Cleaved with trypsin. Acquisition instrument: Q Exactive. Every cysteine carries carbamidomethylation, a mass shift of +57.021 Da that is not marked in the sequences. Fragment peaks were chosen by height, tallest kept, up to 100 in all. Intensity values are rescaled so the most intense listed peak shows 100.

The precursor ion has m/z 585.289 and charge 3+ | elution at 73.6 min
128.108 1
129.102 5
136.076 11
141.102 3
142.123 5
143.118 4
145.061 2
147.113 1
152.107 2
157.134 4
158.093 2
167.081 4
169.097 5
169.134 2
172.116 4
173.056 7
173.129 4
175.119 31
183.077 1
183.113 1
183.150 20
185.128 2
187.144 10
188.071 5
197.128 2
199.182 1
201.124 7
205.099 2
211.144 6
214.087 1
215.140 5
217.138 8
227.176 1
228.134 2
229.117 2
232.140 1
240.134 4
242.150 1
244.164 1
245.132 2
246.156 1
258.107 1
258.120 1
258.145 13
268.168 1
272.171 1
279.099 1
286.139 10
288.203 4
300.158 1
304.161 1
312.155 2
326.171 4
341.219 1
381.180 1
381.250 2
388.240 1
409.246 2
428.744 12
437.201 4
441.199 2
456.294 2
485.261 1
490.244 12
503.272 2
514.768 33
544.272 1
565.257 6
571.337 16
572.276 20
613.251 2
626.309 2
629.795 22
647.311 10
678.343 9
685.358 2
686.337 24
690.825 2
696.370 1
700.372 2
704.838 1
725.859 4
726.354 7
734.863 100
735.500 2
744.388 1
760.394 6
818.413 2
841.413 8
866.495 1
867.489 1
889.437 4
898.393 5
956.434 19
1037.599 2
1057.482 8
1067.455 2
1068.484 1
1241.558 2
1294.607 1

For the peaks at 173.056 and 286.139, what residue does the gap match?
Here the gap is 113.083, a match for leucine or isoleucine (L/I) with its residue mass of 113.084.

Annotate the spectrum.
175.119 [y1], 288.203 [y2], 571.337 [y4], 700.372 [y5], 428.744 [y6++], 514.768 [y8++], 572.276 [y9++], 629.795 [y10++], 686.337 [y11++], 734.863 [y12++], 490.244 [y12+++], 173.056 [b2], 286.139 [b3], 158.093 [y1-NH3], 1241.558 [y10-NH3], 725.859 [y12-H2O++], 726.354 [y12-NH3++], 145.061 [a2], 258.145 [a3], 183.150 [internal IP-CO], 201.124 [internal LD-CO], 211.144 [internal IP], 229.117 [internal LD], 268.168 [internal GIP], 326.171 [internal PLD], 381.250 [internal GIPL], 441.199 [internal PLDD], 613.251 [internal PLDDGD]

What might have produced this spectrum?
DGIPLDDGDREPWLR
Confidence: 99%
Apparently also in the isolation window: LTDYLQMMR, charge 2, m/z 585.79; its peaks: 215.140 [b2], 437.201 [y3], 565.257 [y4], 678.343 [y5], 841.413 [y6], 956.434 [y7], 1057.482 [y8]